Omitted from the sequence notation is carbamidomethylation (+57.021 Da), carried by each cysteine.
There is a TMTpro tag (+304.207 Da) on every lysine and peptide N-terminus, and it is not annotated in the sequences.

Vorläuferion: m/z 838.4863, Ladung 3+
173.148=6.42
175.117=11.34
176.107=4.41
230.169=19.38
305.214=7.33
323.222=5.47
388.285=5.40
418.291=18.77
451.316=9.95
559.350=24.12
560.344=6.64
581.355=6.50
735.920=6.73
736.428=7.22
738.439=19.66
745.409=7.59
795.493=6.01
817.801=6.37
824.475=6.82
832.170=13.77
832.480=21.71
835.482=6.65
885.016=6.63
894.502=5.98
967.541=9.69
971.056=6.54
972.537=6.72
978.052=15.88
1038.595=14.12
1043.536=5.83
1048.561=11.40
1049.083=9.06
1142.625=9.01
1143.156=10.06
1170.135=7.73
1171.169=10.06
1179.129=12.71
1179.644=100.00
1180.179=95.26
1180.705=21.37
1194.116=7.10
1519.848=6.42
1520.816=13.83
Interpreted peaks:
175.117 y1
559.350 y5
745.409 y7
972.537 y9
738.439 y11(2+)
418.291 b1
581.355 b2
835.482 b9(2+)
885.016 b10(2+)
978.052 b12(2+)
832.480 parent-18(3+)
305.214 cleaved tag
Best hit: LYTLQDKAQVADVVVSR
Probability correct: 99%
Chemical formula: C100[13C]14H191N25[15N]4O33; Calculated monoisotopic mass: 2512.4510 Da; Share of listed intensity explained: 25%; Source protein: Fatty acid synthase (FASN, P49327); Location: 1066-1082; Protein's organism: Homo sapiens; Precursor neutral mass: 2512.437 Da

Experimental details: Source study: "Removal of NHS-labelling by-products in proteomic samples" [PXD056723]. The study covers Homo sapiens and Bos taurus. Recorded for this sample: strain: Expi293; material: cell line tryptic peptides; treatment: Tris quench. Digestion: trypsin. Precursors were fragmented using HCD; instrument: Orbitrap Ascend.